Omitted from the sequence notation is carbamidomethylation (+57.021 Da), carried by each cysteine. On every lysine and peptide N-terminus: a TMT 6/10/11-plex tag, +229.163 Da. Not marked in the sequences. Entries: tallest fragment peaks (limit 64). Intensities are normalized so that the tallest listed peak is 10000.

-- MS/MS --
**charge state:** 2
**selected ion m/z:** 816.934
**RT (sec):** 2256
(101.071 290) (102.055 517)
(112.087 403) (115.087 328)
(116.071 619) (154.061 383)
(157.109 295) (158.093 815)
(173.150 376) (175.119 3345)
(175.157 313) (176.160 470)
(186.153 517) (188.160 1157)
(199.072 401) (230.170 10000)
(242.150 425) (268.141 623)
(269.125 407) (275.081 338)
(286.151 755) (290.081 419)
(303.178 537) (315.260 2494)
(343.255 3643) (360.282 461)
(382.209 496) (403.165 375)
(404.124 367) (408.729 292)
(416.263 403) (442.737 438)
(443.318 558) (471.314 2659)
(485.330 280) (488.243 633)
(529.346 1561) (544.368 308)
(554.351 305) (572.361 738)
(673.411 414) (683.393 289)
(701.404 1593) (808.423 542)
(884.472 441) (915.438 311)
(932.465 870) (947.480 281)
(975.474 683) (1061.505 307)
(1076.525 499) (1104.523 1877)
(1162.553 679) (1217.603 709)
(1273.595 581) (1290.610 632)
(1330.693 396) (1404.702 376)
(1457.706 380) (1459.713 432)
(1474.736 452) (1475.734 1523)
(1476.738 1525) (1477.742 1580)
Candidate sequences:
- LQTENCELLQR | 99%
Modifications: only the fixed ones
Calculated monoisotopic mass: 1631.8504 Da
Explained intensity: 74%
Bond coverage: 9 of 10
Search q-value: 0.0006
Protein match: General vesicular transport factor p115 (Uso1, Q9Z1Z0)
Residues: 811-821
Order taken from the database: N5-C6
Ions assigned:
- tag ion, 230.170
- b_1+, 343.255
- y_1+, 175.119
- b_2+, 471.314
- a_1+, 315.260
- b_7+, 1104.523
- b_4+, 701.404
- y_4+, 529.346
- y_7+, 932.465
- y_1-NH3+, 158.093
- y_2-NH3+, 286.151
- b_3+, 572.361
- b_8+, 1217.603
- b_6+, 975.474
- y_9+, 1162.553
- y_10+, 1290.610
- y_10-NH3+, 1273.595
- a_2+, 443.318
- precursor-NH3++, 808.423
- y_2+, 303.178
- immonium E, 102.055
- a_7+, 1076.525
- LQ internal, 242.150
- CE internal, 290.081
- a_4+, 673.411
- immonium R-NH3, 112.087
- y_3+, 416.263
- b_9+, 1330.693
- CEL internal, 403.165
- ENC internal, 404.124
- NC internal, 275.081
- y_7-NH3+, 915.438
- a_3+, 544.368
- y_8+, 1061.505
- b_3-H2O+, 554.351
- y_1-H2O+, 157.109
- immonium Q, 101.071
- b_4-H2O+, 683.393
- a_6+, 947.480

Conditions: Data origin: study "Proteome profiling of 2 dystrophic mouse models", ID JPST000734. The sample was prepared from Mus musculus. Conditions of this sample: strain: C57BL/6 background; material: tibialis anterior muscle; health: mixed: healthy and Duchenne muscular dystrophy models; time: 80 weeks of age; multiplexed genotypes: wild type, mdx, mdx52 (3 mice each); fraction: IEF fraction 49. Proteins were subjected to digestion with trypsin. Instrument: Q Exactive, HCD.